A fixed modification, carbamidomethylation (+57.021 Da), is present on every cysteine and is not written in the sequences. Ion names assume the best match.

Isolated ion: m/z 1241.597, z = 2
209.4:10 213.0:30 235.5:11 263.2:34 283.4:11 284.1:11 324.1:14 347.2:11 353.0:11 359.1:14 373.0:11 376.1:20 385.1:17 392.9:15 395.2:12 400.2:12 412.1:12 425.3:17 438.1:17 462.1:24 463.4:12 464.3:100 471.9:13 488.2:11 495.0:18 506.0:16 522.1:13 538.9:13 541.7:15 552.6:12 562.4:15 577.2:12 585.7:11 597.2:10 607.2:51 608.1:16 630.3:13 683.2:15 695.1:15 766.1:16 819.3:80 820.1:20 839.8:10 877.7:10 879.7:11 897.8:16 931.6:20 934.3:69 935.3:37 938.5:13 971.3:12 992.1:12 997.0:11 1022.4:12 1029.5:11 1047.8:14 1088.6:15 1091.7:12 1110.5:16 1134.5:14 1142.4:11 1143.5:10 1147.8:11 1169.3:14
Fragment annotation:
m/z 464.3: y4
m/z 819.3: b7
m/z 934.3: b8
m/z 607.2: b5
m/z 935.3: b8 isotope
m/z 820.1: b7 isotope
m/z 376.1: y3-NH3
m/z 608.1: b5 isotope
m/z 1088.6: y10
m/z 938.5: y17^2
m/z 1142.4: b10-H2O or y11-NH3
Proposed sequence: RSSFEPDDLIYAHIAGMDAFAR
Probability: 90%
Also possible: n/a
Modified residues: none | Elemental formula: C110H164N30O34S | Theoretical neutral mass: 2481.1747 Da | Matched intensity: 37% | Taxon: Bacillus subtilis | Precursor neutral mass: 2481.179 Da | Order taken from the database: R1-E5, P6-D7, L9-A12, H13-D18, A19-R22

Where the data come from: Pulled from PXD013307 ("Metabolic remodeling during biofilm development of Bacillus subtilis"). This one is from Bacillus subtilis subsp. subtilis NCIB 3610 = ATCC 6051 = DSM 10. Experimental condition: strain: NCIB 3610; material: pellicle biofilm cells; time: 32 h. The digest was prepared with trypsin. Fragment ions were generated by HCD. Fragments were measured at unit resolution, so match them within 0.5 m/z.